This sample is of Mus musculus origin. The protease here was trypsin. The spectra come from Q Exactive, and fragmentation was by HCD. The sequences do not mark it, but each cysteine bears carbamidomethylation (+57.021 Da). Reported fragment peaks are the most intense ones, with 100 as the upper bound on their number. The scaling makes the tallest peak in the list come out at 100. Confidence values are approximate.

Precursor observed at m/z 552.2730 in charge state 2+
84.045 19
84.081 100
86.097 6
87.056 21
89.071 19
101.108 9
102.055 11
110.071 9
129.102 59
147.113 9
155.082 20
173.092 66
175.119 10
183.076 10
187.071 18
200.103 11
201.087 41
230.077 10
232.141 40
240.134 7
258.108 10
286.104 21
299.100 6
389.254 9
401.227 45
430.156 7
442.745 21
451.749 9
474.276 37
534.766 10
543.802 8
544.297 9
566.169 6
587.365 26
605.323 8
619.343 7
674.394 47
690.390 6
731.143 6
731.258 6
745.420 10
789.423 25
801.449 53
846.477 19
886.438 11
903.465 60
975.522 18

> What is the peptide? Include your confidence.
AENDSIK(+114.04)GR
How sure: 99%

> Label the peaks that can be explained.
y1 = 175.12, y2 = 232.14, y3 = 474.28, y4 = 587.37, y5 = 674.39, y6 = 789.42, y7 = 903.47, b2 = 201.09, b4 = 430.16, y7-NH3 = 886.44, b2-H2O = 183.08, a2 = 173.09, immonium E-H2O = 84.05, immonium L/I = 86.10, immonium N = 87.06, immonium E = 102.06

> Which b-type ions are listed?
b2 and b4.

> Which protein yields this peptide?
Cytoplasmic polyadenylation element-binding protein 4 (Cpeb4, Q7TN98), residues 396 to 404.

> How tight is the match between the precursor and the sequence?
The expected m/z is 552.2756, making the error -4.8 ppm.